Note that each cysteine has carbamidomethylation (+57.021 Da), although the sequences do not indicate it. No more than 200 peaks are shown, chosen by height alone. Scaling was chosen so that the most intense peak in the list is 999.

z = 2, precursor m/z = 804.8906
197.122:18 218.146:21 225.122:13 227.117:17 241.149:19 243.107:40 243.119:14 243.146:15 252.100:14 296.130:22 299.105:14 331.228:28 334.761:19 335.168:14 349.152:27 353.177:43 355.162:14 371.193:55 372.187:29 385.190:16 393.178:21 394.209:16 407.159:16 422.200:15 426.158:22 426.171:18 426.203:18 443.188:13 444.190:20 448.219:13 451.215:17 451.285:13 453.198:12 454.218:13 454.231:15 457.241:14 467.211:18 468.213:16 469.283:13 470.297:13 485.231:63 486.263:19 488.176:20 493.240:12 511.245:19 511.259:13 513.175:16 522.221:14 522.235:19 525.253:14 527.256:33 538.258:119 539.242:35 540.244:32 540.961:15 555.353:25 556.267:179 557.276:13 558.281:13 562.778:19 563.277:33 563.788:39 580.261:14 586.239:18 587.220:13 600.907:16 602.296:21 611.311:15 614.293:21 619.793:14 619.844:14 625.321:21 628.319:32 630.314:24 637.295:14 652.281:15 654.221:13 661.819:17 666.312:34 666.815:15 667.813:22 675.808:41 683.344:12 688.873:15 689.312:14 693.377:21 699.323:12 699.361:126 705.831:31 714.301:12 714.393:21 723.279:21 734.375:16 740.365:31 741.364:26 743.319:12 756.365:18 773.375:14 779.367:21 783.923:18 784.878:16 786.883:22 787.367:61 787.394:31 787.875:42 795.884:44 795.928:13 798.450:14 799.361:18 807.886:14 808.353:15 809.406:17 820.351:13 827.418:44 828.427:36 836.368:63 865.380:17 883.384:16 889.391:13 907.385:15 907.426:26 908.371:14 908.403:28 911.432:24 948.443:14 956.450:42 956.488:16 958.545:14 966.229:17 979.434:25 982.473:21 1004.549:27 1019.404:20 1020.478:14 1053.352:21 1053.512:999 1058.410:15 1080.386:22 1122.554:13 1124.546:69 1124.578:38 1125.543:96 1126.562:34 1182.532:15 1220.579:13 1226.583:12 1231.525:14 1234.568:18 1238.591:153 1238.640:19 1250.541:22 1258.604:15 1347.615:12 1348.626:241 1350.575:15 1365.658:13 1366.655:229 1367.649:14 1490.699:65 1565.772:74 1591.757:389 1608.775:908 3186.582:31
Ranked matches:
#1 EIQNAPEQACHLAK, probability 99%
Molecular formula: C67H109N21O23S
Monoisotopic mass: 1607.7726 Da
Precursor mass error: -3.7 ppm
Explained intensity: 54%
Bonds covered: 11 of 13
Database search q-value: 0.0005
Source protein: 14-3-3 protein gamma (Ywhag, P61982)
Neutral mass: 1607.767 Da
Cleavage: one end was not made by the enzyme
Order not shown by the fragments: C10-H11, A13-K14
Interpreted peaks: 218.146 y2+, 225.122 b2-H2O+, 243.107 int(QN), 331.228 y3+, 353.177 b3-H2O+, 355.162 int(PEQ), 371.193 b3+, 457.241 a4+, 485.231 b4+, 527.256 y9++, 538.258 b5-H2O+, 539.242 b5-NH3+, 556.267 b5+, 562.778 y10++, 619.793 y11++, 628.319 y5+, 699.361 y6+, 723.279 int(PEQACH), 740.365 y13++, 795.884 p-H2O++, 827.418 y7+, 828.427 y7+ isotope, 956.450 y8+, 1053.512 y9+, 1124.546 y10+, 1220.579 y11-H2O+, 1238.591 y11+, 1348.626 y12-H2O+, 1366.655 y12+, 1367.649 y12+ isotope, 1608.775 p+

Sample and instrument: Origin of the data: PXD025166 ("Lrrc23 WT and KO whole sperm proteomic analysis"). Organism of origin: Mus musculus. Recorded for this sample: material: sperm; genotype: wild type; extract: urea lysate, trypsin digest. The proteins underwent trypsin digestion. The instrument in this experiment was timsTOF Pro.